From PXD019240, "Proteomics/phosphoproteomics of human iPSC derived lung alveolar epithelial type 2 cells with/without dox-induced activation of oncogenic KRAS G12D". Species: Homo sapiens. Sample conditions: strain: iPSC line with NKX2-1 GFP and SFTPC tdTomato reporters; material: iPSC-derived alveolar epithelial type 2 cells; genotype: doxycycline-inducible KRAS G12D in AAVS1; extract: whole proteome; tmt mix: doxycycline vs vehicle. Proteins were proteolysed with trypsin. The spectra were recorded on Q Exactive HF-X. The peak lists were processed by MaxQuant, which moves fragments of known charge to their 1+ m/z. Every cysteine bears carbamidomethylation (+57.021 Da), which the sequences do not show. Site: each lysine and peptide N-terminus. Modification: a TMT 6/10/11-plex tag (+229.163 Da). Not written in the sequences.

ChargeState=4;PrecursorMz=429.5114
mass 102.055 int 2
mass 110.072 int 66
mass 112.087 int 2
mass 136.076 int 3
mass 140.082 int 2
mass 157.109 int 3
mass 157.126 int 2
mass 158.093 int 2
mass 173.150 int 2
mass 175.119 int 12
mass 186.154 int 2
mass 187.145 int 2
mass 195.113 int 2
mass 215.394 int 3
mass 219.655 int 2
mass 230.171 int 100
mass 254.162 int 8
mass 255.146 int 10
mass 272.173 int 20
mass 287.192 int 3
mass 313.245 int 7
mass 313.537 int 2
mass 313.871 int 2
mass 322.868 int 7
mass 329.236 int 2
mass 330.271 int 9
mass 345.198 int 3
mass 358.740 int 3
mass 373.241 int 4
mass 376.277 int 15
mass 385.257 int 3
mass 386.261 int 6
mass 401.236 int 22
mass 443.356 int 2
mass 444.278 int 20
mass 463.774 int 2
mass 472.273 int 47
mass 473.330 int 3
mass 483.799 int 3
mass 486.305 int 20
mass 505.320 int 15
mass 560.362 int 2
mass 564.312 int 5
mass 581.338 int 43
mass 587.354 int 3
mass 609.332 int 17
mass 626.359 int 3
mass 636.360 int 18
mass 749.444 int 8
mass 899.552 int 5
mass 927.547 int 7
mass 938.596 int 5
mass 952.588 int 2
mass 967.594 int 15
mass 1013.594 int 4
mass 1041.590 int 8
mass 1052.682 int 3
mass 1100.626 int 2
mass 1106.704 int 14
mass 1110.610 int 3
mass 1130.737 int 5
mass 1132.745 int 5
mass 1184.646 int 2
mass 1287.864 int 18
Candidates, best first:
  GNAHKIMEK	confident, 99%
Mods: only the fixed ones
Molecular formula: C67[13C]12H134N17[15N]3O19S
Theoretical neutral mass: 1714.0168 Da
Precursor error: -0.2 ppm
Share of listed intensity explained: 63%
Protein: Succinyl-CoA:3-ketoacid coenzyme A transferase 1, mitochondrial (OXCT1, P55809)
Position in protein: 447-455
Species: Homo sapiens
Precursor neutral mass: 1714.016 Da
Peak labels:
102.06: E immonium
110.07: H immonium
230.17: whole tag
287.19: b1
322.87: b5^3+
373.24: a2
376.28: y1
401.24: b2
444.28: a3
472.27: b3
483.80: b5^2+
505.32: y2
581.34: a4
609.33: b4
636.36: y3
749.44: y4
1106.70: y5